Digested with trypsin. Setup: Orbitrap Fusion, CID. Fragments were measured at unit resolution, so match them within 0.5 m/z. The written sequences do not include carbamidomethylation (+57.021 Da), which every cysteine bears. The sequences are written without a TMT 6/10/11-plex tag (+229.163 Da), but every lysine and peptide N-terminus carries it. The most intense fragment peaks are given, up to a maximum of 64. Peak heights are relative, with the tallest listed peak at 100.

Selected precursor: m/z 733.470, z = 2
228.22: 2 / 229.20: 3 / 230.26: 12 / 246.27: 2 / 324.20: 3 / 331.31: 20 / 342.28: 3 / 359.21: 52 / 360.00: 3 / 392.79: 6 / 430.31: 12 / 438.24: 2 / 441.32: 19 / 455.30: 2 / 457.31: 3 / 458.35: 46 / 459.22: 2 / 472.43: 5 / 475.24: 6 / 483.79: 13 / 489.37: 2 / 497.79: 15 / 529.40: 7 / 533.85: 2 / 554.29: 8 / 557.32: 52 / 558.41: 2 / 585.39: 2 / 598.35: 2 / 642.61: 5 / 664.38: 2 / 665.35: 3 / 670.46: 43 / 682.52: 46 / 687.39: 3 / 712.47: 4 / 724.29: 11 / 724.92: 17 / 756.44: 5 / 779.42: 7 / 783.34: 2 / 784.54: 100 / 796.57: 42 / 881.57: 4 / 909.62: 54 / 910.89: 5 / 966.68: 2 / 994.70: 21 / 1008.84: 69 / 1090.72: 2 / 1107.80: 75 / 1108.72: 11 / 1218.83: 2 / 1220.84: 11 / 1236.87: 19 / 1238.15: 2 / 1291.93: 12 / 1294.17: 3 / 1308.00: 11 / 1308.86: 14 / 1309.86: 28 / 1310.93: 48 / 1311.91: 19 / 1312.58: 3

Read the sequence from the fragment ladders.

The precursor at m/z 733.470, charge 2+, has a neutral mass of 1464.925 Da.

y series, C-terminal end first, starting from the mass of water plus a proton (19.018):
y2 246.27: +227.25 = tentatively A + R, or L/I + N, or Q + V, order unknown
y4 472.43: +226.16 = tentatively E + P, or L/I + L/I, order unknown
y5 585.39: +112.96 = L/I
y6 682.52: +97.13 = P
y7 796.57: +114.05 = N
y8 909.62: +113.05 = L/I
y9 1008.84: +99.22 = V
y10 1107.80: +98.96 = V
Whole peptide (MH+) minus the last y ion: 358.13 = E with the terminal +229.16

The b series is read from the N-terminus and starts from a proton (1.007):
b2 458.35: +457.34 = tentatively D + L/I, or E + V, or M + P, or N + N, after taking off the terminal +229.16, order unknown
b3 557.32: +98.97 = V
b4 670.46: +113.14 = L/I
b5 784.54: +114.08 = N
b6 881.57: +97.03 = P
b7 994.70: +113.13 = L/I
b9 1220.84: +226.14 = tentatively E + P, or L/I + L/I, order unknown
b10 1291.93: +71.09 = A
The last b ion falls 155.99 short of MH+ minus water, which corresponds to R

Sequence with mass gaps: EVVLNPL[gap 226.14]AR. Mass does not tell L from I, so L stands for either.

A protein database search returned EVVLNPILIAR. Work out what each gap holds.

LI accounts for the 226.14 gap (calc. 226.168).
The whole peptide comes to 1464.923 Da, against 1464.925 measured.

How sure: confident, 99%
Identified fragments: 246.27 = y2 +AR, 472.43 = y4 +LI, 585.39 = y5 +I, 682.52 = y6 +P, 796.57 = y7 +N, 909.62 = y8 +L, 1008.84 = y9 +V, 1107.80 = y10 +V, 554.29 = y10^2, 458.35 = b2 +EV, 557.32 = b3 +V, 670.46 = b4 +L, 784.54 = b5 +N, 881.57 = b6 +P, 994.70 = b7 +I, 1220.84 = b9 +LI, 1291.93 = b10 +A, 228.22 = y2-H2O, 229.20 = y2-NH3, 342.28 = y3-NH3, 441.32 = b2-NH3, 331.31 = a1, 430.31 = a2, 529.40 = a3, 642.61 = a4, 756.44 = a5, 966.68 = a7, 359.21 = y3 or b1, 724.29 = p-H2O^2, 459.22 = b2 13C, 558.41 = b3 13C, 1108.72 = y10 13C